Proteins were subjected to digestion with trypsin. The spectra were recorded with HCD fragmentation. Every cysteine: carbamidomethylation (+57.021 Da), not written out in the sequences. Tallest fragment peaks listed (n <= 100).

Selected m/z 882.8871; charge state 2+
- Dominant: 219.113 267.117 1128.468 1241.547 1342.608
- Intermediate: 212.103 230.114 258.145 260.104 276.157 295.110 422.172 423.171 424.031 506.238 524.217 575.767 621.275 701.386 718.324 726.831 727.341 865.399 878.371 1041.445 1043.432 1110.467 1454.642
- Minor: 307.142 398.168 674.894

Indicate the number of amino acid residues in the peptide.
14 amino acid residues.

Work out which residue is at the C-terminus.
K (lysine).

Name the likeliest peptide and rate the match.
YMQTLSYEQDTEEK, 0.99

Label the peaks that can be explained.
212.103	QT-H2O internal
230.114	QT internal
258.145	y2-H2O
260.104	MQ internal
267.117	a2
276.157	y2
295.110	b2
423.171	b3
506.238	y4
524.217	b4
621.275	y5
726.831	y12-H2O++
878.371	y7
1041.445	y8
1110.467	y9-H2O
1128.468	y9
1241.547	y10
1342.608	y11